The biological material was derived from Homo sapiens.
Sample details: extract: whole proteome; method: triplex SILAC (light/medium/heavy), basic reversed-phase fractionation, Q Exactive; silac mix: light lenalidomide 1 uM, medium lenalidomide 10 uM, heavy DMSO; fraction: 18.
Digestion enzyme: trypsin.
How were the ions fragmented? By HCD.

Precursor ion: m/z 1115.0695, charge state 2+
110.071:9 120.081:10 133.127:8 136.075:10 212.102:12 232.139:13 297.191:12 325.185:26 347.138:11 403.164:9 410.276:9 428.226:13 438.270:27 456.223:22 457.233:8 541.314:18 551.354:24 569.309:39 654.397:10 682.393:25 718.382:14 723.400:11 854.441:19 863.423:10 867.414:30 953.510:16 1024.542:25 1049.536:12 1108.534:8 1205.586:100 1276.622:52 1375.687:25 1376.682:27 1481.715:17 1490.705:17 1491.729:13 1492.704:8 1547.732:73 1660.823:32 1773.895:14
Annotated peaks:
1205.59 → y11
1547.73 → y15
1276.62 → y12
569.31 → b6
1660.82 → y16
438.27 → PGGLL internal
1376.68 → y13 isotope
325.19 → PGGL internal
682.39 → b7
1375.69 → y13
1024.54 → b11
551.35 → PGGLLL internal
456.22 → b5
854.44 → b9
541.31 → a6
1490.71 → y14
953.51 → b10
1773.90 → y17
718.38 → y7
232.14 → y2
212.10 → PN internal
1049.54 → y21 2+
120.08 → F immonium
654.40 → a7
1108.53 → y10
Call: MPGGLLLGDVAPNFEANTTVGR
Est. probability: 99%
Runners-up: none
Molecular formula: C97H157N27O31S
Error: -0.7 ppm
Share of listed intensity explained: 79%
Cleavages seen: 11 of 21
Protein: Peroxiredoxin-6 (PRDX6, P30041)
Protein positions: 1-22
Protein's organism: Homo sapiens
Order taken from the database: P2-L5, N13-E15, A16-V20, G21-R22